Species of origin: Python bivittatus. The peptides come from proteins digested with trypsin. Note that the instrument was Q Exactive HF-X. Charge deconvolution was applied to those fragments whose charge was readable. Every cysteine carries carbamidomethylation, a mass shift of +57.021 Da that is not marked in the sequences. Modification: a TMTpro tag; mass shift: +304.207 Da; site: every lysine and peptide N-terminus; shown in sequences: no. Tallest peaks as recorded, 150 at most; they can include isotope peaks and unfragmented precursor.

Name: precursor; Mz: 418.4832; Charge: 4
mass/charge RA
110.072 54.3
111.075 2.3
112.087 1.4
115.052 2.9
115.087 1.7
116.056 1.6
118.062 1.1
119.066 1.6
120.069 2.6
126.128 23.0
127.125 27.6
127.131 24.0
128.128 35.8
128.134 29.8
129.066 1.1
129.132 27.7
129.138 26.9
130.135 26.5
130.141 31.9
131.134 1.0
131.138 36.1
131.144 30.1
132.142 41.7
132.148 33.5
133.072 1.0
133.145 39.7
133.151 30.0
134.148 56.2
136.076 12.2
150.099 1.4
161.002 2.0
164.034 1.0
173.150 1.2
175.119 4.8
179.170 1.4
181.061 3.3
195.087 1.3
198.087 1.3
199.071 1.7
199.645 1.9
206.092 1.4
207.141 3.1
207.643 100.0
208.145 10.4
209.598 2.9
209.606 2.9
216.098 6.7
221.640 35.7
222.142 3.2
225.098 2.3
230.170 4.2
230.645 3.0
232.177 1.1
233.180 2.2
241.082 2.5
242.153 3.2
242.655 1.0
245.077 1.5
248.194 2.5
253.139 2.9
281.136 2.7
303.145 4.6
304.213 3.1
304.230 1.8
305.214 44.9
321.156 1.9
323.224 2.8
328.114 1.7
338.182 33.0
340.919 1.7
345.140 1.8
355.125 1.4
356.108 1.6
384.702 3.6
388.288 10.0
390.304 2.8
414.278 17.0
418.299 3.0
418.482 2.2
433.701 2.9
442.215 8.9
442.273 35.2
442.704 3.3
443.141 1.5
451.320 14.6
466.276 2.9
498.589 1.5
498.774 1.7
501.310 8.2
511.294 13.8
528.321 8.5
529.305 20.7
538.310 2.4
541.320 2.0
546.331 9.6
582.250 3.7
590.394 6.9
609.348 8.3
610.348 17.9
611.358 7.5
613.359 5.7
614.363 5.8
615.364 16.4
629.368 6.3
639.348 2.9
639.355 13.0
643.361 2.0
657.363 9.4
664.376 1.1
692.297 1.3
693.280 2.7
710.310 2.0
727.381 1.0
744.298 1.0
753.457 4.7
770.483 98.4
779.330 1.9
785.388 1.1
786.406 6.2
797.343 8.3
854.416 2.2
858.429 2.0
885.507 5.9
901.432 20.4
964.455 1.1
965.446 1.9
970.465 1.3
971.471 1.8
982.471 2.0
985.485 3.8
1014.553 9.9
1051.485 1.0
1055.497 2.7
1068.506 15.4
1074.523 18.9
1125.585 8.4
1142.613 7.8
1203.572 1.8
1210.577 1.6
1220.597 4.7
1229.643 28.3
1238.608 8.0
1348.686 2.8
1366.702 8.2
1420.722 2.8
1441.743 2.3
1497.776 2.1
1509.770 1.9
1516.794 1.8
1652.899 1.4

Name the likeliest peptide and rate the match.
HSQEDYRK (prob. 0.99)

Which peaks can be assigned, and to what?
  451.320 y1
  304.213 y2²⁺
  770.483 y3
  885.507 y4
  1014.553 y5
  1142.613 y6
  1229.643 y7
  442.273 b1
  221.640 b1²⁺
  529.305 b2
  657.363 b3
  786.406 b4
  901.432 b5
  1220.597 b7
  590.394 y2-NH3
  753.457 y3-NH3
  498.774 y5-H2O²⁺
  1125.585 y6-NH3
  511.294 b2-H2O
  639.355 b3-H2O
  384.702 b4-H2O²⁺
  442.215 b5-H2O²⁺
  442.704 b5-NH3²⁺
  1203.572 b7-NH3
  414.278 a1
  501.310 a2
  629.368 a3
  418.482 parent⁴⁺
  198.087 internal SQ-H2O
  216.098 internal SQ
  245.077 internal ED
  345.140 internal SQE
  110.072 Imm-H
  112.087 Imm-R-NH3
  136.076 Imm-Y
  305.214 tag ion
  126.128 tag reporter
  127.125 tag reporter
  127.131 tag reporter
  128.128 tag reporter
  128.134 tag reporter
  129.132 tag reporter
  129.138 tag reporter
  130.135 tag reporter
  130.141 tag reporter
  131.134 tag reporter
  131.138 tag reporter
  131.144 tag reporter
  132.142 tag reporter
  132.148 tag reporter
  133.145 tag reporter
  133.151 tag reporter
  134.148 tag reporter
  111.075 Imm-H isotope
  222.142 b1²⁺ isotope